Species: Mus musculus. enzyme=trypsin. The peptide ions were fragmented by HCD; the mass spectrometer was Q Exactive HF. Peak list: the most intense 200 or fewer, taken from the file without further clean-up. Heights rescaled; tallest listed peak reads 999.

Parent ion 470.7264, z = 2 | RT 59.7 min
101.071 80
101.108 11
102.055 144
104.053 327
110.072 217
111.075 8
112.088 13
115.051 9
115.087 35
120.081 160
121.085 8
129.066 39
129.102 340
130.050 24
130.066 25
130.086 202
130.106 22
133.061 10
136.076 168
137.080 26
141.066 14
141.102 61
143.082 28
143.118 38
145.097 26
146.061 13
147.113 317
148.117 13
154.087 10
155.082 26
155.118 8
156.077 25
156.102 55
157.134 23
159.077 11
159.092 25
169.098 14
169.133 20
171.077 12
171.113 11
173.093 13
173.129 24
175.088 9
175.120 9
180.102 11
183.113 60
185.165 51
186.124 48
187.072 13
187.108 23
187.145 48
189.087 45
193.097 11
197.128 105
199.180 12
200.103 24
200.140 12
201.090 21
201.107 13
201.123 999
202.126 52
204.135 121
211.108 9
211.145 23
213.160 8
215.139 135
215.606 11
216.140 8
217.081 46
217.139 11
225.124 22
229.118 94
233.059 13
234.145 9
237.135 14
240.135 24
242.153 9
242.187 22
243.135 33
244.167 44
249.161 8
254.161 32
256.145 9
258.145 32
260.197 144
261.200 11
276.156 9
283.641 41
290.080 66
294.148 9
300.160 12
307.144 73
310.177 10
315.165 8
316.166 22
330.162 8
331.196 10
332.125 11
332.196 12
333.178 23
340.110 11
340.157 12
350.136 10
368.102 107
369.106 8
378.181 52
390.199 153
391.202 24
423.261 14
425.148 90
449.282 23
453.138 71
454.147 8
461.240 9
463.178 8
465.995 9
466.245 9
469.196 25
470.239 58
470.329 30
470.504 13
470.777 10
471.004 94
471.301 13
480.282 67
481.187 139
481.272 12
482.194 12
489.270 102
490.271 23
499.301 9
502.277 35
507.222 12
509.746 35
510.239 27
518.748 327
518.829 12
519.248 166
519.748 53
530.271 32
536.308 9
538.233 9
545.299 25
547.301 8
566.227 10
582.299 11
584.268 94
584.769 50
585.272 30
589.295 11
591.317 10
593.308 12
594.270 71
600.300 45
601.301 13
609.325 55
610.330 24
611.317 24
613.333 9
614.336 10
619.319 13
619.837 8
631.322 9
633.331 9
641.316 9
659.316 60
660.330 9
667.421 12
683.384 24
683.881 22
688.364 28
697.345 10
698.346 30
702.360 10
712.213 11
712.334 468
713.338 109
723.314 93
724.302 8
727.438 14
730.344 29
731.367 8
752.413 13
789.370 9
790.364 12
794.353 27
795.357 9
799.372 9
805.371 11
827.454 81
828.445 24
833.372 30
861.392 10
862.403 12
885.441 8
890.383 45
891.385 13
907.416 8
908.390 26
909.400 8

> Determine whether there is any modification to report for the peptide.
Negative.

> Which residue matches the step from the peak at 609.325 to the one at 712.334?
That is a gap of 103.009, so it matches cysteine (C) (residue mass 103.009).

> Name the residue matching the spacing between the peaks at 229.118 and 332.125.
Observed difference: 103.007. Matching residue: cysteine (C). Residue mass: 103.009.

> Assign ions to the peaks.
147.113 y1 +K, 260.197 y2 +L, 423.261 y3 +Y, 480.282 y4 +G, 609.325 y5 +E, 712.334 y6 +C, 229.118 b2 +DI, 332.125 b3 +C, 129.102 y1-18, 130.086 y1-17, 242.187 y2-18, 591.317 y5-18, 211.108 b2-18, 201.123 a2, 290.080 internal-CEG, 350.136 internal-EGY, 101.108 K immonium, 102.055 E immonium, 136.076 Y immonium, 137.080 Y immonium+i, 148.117 y1+i, 202.126 a2+i, 261.200 y2+i, 610.330 y5+i, 713.338 y6+i

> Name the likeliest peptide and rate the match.
DICEGYLK
How sure: 99%

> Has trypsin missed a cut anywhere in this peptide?
Zero missed sites.

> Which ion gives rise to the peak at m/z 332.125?
m/z 332.125 is due to b3, that is, the first 3 residues (DIC), charge 1+.

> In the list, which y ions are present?
y1, y2, y3, y4, y5 and y6.

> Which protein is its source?
Rho guanine nucleotide exchange factor 9 (Arhgef9, Q3UTH8), residues 124 to 131.